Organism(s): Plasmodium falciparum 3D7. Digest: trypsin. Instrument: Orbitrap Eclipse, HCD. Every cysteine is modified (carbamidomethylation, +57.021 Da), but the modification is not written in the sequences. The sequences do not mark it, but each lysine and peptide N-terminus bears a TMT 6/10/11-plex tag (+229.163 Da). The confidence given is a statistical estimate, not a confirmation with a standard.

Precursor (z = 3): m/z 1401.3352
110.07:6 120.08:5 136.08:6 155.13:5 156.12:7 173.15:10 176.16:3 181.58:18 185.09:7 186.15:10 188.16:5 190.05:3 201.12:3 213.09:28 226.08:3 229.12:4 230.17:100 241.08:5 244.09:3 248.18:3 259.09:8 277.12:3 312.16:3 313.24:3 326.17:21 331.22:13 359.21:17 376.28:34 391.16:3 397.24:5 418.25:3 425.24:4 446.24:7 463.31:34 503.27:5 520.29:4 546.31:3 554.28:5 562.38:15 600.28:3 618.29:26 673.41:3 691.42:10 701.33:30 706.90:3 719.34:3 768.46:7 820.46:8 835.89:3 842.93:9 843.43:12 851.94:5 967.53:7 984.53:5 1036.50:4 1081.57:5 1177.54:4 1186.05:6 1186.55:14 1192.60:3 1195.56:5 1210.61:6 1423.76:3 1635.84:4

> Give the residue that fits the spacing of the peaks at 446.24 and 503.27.
Observed 57.03, residue mass 57.02, matched to glycine (G).

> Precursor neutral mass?
4200.984 Da, the result of (m/z minus 1.00728) times 3.

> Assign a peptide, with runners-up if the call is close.
* ESGDT(ph)PKREEDEQEANDVPDLVENFEEVSK - almost certain

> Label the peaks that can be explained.
120.08 (Imm-F), 185.09 (internal-PD-CO), 201.12 (internal-DL-CO), 213.09 (internal-PD), 226.08 (internal-EN-H2O), 229.12 (internal-DL), 230.17 (whole tag), 241.08 (internal-EE-H2O), 244.09 (internal-EN), 259.09 (internal-EE), 277.12 (internal-FE), 312.16 (internal-DVP), 326.17 (internal-PDL), 331.22 (a_1), 359.21 (b_1), 376.28 (y_1), 391.16 (internal-ENF), 418.25 (a_2), 425.24 (internal-VPDL), 446.24 (b_2), 463.31 (y_2), 503.27 (b_3), 554.28 (internal-PDLVE), 562.38 (y_3), 600.28 (b_4-H2O), 618.29 (b_4), 673.41 (y_4-H2O), 691.42 (y_4), 701.33 (b_5-H3PO4), 820.46 (y_5), 842.93 (b_11-H3PO4²⁺), 843.43 (b_11-H3PO4²⁺ 13C), 967.53 (y_6), 984.53 (internal-PKREED), 1081.57 (y_7), 1186.05 (b_17-H3PO4²⁺), 1186.55 (b_17-H3PO4²⁺ 13C), 1192.60 (y_8-H2O), 1210.61 (y_8)

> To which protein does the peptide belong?
Nascent polypeptide-associated complex subunit beta (PF3D7_1426100, Q8ILK2), residues 141 to 170.